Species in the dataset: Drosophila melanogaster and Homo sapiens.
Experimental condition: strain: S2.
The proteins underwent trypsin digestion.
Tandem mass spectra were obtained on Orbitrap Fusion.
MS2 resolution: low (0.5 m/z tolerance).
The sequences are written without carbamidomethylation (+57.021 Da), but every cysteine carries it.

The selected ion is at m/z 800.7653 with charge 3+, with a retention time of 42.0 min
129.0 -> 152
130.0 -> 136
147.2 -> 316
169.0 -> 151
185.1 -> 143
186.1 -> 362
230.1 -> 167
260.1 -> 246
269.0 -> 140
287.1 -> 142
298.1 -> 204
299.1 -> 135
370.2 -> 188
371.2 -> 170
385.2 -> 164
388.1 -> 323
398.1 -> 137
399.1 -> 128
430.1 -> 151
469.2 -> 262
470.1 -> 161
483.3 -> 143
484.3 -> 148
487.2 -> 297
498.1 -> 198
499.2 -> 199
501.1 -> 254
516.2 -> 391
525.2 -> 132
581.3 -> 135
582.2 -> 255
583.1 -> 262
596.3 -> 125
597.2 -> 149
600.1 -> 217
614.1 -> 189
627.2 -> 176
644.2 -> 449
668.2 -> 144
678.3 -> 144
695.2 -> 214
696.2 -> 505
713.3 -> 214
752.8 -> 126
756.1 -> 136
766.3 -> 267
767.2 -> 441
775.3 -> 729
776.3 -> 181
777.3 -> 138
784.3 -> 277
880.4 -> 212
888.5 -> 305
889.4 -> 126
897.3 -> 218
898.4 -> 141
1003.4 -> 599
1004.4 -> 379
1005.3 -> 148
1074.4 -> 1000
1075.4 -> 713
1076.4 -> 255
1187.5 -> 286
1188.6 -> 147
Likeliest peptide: ANTEALLALSTQIADLMQQQLK [99%]
PTMs: none | Calculated mass: 2399.2730 Da | Precursor error: +0.4 ppm | Explained intensity: 71% | Bond coverage: 17 of 21 | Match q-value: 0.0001 | Neutral mass: 2399.274 Da | Residues whose order the peaks leave open: A1-N2, E4-A5, S10-Q12
Fragment ions:
129.0 -> 152 y1-H2O+
130.0 -> 136 ?
147.2 -> 316 y1+
169.0 -> 151 ?
185.1 -> 143 ?
186.1 -> 362 b2+
230.1 -> 167 ?
260.1 -> 246 y2+
269.0 -> 140 b3-H2O+
287.1 -> 142 b3+
298.1 -> 204 ?
299.1 -> 135 ?
370.2 -> 188 y3-H2O+
371.2 -> 170 ?
385.2 -> 164 ?
388.1 -> 323 y3+
398.1 -> 137 b4-H2O+
399.1 -> 128 ?
430.1 -> 151 ?
469.2 -> 262 b5-H2O+
470.1 -> 161 ?
483.3 -> 143 ?
484.3 -> 148 ?
487.2 -> 297 b5+
498.1 -> 198 ?
499.2 -> 199 y4-NH3+
501.1 -> 254 ?
516.2 -> 391 y4+
525.2 -> 132 ?
581.3 -> 135 ?
582.2 -> 255 b6-H2O+
583.1 -> 262 b6-NH3+
596.3 -> 125 ?
597.2 -> 149 ?
600.1 -> 217 b6+
614.1 -> 189 ?
627.2 -> 176 y5-NH3+
644.2 -> 449 y5+
668.2 -> 144 ?
678.3 -> 144 ?
695.2 -> 214 b7-H2O+
696.2 -> 505 b7-NH3+
713.3 -> 214 b7+
752.8 -> 126 y13++
756.1 -> 136 ?
766.3 -> 267 b8-H2O+
767.2 -> 441 ?
775.3 -> 729 y6+
776.3 -> 181 y6+ isotope
777.3 -> 138 ?
784.3 -> 277 b8+
880.4 -> 212 b9-NH3+
888.5 -> 305 y7+
889.4 -> 126 y7+ isotope
897.3 -> 218 b9+
898.4 -> 141 b9+ isotope
1003.4 -> 599 y8+
1004.4 -> 379 y8+ isotope
1005.3 -> 148 ?
1074.4 -> 1000 y9+
1075.4 -> 713 y9+ isotope
1076.4 -> 255 ?
1187.5 -> 286 y10+
1188.6 -> 147 y10+ isotope